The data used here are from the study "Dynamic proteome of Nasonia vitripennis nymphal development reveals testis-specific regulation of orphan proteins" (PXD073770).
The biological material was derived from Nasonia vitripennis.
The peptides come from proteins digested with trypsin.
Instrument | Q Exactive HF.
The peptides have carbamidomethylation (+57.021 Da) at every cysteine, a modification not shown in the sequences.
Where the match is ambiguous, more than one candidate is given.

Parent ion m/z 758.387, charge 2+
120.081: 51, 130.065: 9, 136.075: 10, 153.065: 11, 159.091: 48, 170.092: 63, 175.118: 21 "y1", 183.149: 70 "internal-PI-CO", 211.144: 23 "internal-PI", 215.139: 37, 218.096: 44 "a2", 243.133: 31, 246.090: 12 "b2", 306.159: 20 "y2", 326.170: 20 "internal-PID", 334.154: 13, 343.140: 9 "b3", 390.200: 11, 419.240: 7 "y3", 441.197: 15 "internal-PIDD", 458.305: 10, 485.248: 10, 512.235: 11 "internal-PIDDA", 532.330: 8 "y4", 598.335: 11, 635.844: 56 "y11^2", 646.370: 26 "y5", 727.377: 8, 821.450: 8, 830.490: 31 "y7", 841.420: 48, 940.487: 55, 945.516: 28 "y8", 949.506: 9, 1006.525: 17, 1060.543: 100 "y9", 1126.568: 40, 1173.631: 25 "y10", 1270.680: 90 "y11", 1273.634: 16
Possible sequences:
#1 NMPIDDAINLIMR (confident)
PTMs: none
Share of listed intensity explained: 54%
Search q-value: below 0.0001
Neutral mass: 1514.759 Da
Order not fixed by the main ion series: N1-M2, A7-I8